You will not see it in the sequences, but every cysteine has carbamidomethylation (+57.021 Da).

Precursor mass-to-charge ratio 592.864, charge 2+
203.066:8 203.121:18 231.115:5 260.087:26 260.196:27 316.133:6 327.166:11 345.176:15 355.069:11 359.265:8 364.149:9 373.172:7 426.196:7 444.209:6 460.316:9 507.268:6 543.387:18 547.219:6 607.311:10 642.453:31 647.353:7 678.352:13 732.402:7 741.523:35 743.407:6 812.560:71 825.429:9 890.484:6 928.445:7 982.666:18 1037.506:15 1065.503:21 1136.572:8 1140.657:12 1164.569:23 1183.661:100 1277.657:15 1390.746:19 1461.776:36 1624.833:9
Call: SDGLAVVGILLK
ID confidence: 99%
PTMs: none; Calculated mass: 1183.7176 Da; Cleavages seen: 7 of 11; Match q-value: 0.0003; From protein: carbonic anhydrase (NEMVEDRAFT_v1g121435, A7SKA8); Protein's organism: Nematostella vectensis; Measured neutral mass: 1183.713 Da; Residues the ladder does not order: S1-D2, G8-L10, L11-K12
Ion assignments:
b2	203.066
b3	260.087
y2	260.196
a4	345.176
b4	373.172
b5-H2O	426.196
b5	444.209
y5	543.387
y6	642.453
y7	741.523
y8	812.560
y10	982.666

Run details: Sample organism: Nematostella vectensis. Cleavage enzyme: trypsin. Recorded on Q Exactive. Peaks come from MaxQuant's processed lists, in which most multiply charged fragments are given as 1+.